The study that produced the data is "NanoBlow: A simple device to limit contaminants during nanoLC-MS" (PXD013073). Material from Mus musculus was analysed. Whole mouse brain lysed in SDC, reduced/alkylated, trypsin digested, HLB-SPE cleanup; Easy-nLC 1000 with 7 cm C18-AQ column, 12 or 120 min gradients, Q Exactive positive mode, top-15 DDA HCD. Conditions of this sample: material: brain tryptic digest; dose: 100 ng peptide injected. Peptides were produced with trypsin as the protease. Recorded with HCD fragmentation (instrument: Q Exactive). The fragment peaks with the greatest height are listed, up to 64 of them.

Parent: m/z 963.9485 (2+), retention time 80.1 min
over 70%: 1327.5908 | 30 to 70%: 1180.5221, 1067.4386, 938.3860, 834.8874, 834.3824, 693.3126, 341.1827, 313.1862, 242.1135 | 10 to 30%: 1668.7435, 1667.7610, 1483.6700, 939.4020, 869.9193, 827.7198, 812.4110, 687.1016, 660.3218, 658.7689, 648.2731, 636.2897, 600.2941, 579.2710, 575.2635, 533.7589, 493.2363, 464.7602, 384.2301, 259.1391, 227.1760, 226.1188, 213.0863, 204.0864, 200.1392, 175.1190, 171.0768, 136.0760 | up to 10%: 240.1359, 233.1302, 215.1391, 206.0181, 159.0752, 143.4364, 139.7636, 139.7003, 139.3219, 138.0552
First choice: TSAPSGVFLENMGGPFC[+57.0215]R
Probability correct: 0.99
Other contenders: -
PTMs: carbamidomethylation on C17; Chemical formula: C83H127N23O26S2; Theoretical neutral mass: 1925.8764 Da; Mass error: +3.1 ppm; Cleavages seen: 10 of 17; Source protein: Contactin-associated protein 1 (Cntnap1, O54991); Measured neutral mass: 1925.882 Da
What each peak is:
ion	m/z
int. SA	159.0752
b2-H2O+	171.0768
y1+	175.1190
b3-H2O+	242.1135
int. PSGV	341.1827
y4+	579.2710
b7+	600.2941
y5+	636.2897
y6+	693.3126
y15++	834.3824
y15++ 13C	834.8874
y8+	938.3860
y9+	1067.4386
y10+	1180.5221
y11+	1327.5908
y13+	1483.6700
y15+	1667.7610